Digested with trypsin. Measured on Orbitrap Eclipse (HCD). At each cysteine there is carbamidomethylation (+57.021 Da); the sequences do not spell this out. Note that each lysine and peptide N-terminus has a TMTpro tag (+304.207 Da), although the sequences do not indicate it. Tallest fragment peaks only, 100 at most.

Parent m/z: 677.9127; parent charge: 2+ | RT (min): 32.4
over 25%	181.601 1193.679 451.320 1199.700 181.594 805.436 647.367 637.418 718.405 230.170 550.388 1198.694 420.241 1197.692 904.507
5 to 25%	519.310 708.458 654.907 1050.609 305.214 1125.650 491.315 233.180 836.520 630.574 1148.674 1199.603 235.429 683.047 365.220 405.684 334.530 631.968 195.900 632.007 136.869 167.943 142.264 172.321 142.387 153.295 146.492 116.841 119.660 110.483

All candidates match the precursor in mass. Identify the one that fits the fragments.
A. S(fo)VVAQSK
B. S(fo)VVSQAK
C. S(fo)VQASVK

C, that is, S(fo)VQASVK.

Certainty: very likely, 90%
Fragment annotation:
y1: 451.320
b5: 805.436
b3: 647.367
y3: 637.418
b4: 718.405
y2: 550.388
b1: 420.241
b6: 904.507
b2: 519.310
y4: 708.458
tag ion: 305.214
a2: 491.315
y5: 836.520